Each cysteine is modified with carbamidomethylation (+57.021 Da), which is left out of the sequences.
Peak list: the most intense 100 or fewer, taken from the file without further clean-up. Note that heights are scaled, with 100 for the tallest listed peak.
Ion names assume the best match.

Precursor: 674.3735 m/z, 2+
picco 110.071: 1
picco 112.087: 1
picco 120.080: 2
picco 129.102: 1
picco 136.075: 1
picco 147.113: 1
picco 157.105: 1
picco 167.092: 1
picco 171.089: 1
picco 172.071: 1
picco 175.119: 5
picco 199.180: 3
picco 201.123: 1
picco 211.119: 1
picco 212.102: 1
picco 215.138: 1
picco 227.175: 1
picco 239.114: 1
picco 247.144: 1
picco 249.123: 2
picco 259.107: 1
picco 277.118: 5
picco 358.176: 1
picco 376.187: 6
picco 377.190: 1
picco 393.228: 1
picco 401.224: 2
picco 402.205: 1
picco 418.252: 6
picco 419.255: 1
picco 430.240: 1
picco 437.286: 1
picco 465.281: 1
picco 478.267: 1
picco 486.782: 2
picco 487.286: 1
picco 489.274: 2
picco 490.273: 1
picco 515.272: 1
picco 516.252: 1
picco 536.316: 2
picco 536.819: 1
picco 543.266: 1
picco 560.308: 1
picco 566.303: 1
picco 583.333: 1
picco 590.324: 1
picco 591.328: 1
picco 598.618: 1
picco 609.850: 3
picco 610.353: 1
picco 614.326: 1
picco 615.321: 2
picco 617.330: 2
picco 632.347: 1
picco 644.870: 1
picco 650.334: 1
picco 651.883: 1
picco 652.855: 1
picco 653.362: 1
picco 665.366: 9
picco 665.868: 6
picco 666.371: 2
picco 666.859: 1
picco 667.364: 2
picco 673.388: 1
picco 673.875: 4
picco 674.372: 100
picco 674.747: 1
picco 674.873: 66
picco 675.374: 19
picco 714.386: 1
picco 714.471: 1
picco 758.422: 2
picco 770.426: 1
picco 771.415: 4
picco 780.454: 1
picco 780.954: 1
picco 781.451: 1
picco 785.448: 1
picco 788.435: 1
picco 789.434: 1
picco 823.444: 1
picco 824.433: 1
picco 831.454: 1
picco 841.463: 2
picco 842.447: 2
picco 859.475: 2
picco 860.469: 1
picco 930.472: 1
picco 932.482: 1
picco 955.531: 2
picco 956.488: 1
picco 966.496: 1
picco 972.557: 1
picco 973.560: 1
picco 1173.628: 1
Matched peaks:
| m/z | ion |
|---|---|
| 175.119 | y1+ |
| 418.252 | y3+ |
| 632.347 | y5+ |
| 788.435 | y7+ |
| 859.475 | y8+ |
| 430.240 | y8++ |
| 972.557 | y9+ |
| 486.782 | y9++ |
| 536.316 | y10++ |
| 609.850 | y11++ |
| 277.118 | b2+ |
| 376.187 | b3+ |
| 489.274 | b4+ |
| 560.308 | b5+ |
| 617.330 | b6+ |
| 1173.628 | b11+ |
| 401.224 | y3-NH3+ |
| 515.272 | y4-H2O+ |
| 516.252 | y4-NH3+ |
| 615.321 | y5-NH3+ |
| 714.386 | y6-NH3+ |
| 770.426 | y7-H2O+ |
| 771.415 | y7-NH3+ |
| 841.463 | y8-H2O+ |
| 842.447 | y8-NH3+ |
| 955.531 | y9-NH3+ |
| 478.267 | y9-NH3++ |
| 259.107 | b2-H2O+ |
| 358.176 | b3-H2O+ |
| 249.123 | a2+ |
| 665.366 | precursor-H2O++ |
| 674.372 | precursor++ |
| 247.144 | internal-FV |
| 112.087 | imm. R-NH3 |
| 120.080 | imm. F |
| 377.190 | b3+ isotope |
| 419.255 | y3+ isotope |
| 487.286 | y9++ isotope |
| 490.273 | b4+ isotope |
| 536.819 | y10++ isotope |
| 610.353 | y11++ isotope |
| 665.868 | precursor-H2O++ isotope |
| 666.371 | precursor-H2O++ 2nd isotope |
| 674.873 | precursor++ isotope |
| 675.374 | precursor++ 2nd isotope |
| 789.434 | y7+ isotope |
| 973.560 | y9+ isotope |
Leading candidate: EFVLAGVVDSRR (confidence 99%)
PTMs: none
Formula: C59H98N18O18
Precursor error: +1.3 ppm
Matched intensity: 84%
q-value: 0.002
Specificity: one end was not made by the enzyme

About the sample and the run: Sample details: material: biological traces on historical clothing; extract: SDS-PAGE single band, trypsin digest. The digest was prepared with trypsin. Note that the instrument was Orbitrap Astral.